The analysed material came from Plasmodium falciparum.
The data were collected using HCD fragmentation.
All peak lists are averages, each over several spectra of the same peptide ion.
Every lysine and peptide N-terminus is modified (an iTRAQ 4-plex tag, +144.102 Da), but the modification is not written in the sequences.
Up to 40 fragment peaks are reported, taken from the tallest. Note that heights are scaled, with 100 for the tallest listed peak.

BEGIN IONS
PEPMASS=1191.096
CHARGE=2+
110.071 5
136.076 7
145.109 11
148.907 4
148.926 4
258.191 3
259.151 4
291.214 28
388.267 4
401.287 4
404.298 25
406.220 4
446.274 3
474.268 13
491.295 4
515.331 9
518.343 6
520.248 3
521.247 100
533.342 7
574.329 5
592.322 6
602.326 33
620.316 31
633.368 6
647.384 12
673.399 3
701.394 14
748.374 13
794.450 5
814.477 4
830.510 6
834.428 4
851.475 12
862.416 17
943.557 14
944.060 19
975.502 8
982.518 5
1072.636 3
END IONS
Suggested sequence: NFDVQNIYNFMGFNELK
Est. probability: 99%
Competing matches: none found
Modifications: only the fixed ones
Theoretical neutral mass: 2380.1765 Da
Matched intensity: 66%
Bond coverage: 14 of 16
Assignments:
ion	m/z
y1	291.214
y2	404.298
y3	533.342
y4	647.384
y5	794.450
y6	851.475
y7	982.518
b1	259.151
b2	406.220
b3	521.247
b4	620.316
b5	748.374
b6	862.416
b7	975.502
y3-H2O	515.331
a4	592.322
a6	834.428
immonium Y	136.076
intact tag	145.109